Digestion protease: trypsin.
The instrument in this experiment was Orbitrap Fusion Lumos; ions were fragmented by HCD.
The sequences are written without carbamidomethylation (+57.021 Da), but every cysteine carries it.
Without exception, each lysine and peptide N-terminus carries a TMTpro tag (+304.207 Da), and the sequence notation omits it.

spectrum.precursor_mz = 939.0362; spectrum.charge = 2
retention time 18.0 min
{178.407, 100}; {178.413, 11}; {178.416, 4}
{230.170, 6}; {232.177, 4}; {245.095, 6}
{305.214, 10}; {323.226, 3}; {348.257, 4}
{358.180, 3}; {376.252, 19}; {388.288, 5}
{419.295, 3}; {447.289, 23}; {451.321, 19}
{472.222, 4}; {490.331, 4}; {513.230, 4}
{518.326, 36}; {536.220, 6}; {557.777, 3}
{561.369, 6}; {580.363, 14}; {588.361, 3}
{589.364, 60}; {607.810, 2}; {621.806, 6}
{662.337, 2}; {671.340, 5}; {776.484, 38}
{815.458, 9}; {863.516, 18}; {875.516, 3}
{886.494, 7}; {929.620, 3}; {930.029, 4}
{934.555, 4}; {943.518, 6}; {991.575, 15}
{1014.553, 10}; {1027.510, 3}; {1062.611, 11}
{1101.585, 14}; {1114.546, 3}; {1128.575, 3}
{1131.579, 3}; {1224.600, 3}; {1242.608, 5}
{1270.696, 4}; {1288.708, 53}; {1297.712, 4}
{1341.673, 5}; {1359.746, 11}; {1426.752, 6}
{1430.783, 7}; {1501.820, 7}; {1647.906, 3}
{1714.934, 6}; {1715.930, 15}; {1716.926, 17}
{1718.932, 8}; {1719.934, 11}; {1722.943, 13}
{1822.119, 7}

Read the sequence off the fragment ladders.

Precursor m/z = 939.0362, charge = 2+, neutral mass = 1876.058 Da.

y ladder from the C-terminus, baseline water + proton = 19.018:
y1 451.321: +432.303 = K(+304.21)
y2 580.363: +129.042 = E
y4 776.484: +196.121 = a gap that may be P + V (this step gives no order)
y5 863.516: +87.032 = S
y6 934.555: +71.039 = A
y7 991.575: +57.020 = G
y8 1062.611: +71.036 = A
y10 1288.708: +226.097 = a gap that may be E + P (this step gives no order)
y11 1359.746: +71.038 = A
y12 1430.783: +71.037 = A
y13 1501.820: +71.037 = A
Subtracting the last y ion from MH+: 375.25 = A with the terminal +304.21

b series, reading in from the N-terminus, initial value a proton (1.007):
b1 376.252: +375.245 = A with the terminal +304.21
b2 447.289: +71.037 = A
b3 518.326: +71.037 = A
b4 589.364: +71.038 = A
b6 815.458: +226.094 = a gap that may be E + P (this step gives no order)
b7 886.494: +71.036 = A
b8 943.518: +57.024 = G
b9 1014.553: +71.035 = A
b10 1101.585: +87.032 = S
b12 1297.712: +196.127 = a gap that may be P + V (this step gives no order)
b13 1426.752: +129.040 = E
Difference between MH+ less water and the last b ion: 432.30 = K(+304.21)

So far the sequence reads AAAA{226.094}AGAS{196.127}EK, with masses in place of the unread parts.

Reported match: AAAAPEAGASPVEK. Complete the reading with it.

PE weighs 226.095, for the gap of 226.094.
PV weighs 196.121, for the gap of 196.127.
The peptide's calculated mass is 1876.055 Da.

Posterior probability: 99%
Assignments: intact tag = 305.21, a1 = 348.26, b1 = 376.25, a2 = 419.30, b2 = 447.29, y1 = 451.32, a3 = 490.33, int. PEAGAS = 513.23, b3 = 518.33, a4 = 561.37, y2 = 580.36, b4 = 589.36, y4 = 776.48, b6 = 815.46, y5 = 863.52, b7 = 886.49, precursor-H2O^2+ = 930.03, y6 = 934.56, b8 = 943.52, y7 = 991.58, b9 = 1014.55, y8 = 1062.61, b10 = 1101.59, y10-H2O = 1270.70, y10 = 1288.71, b12 = 1297.71, y11 = 1359.75, b13 = 1426.75, y12 = 1430.78, y13 = 1501.82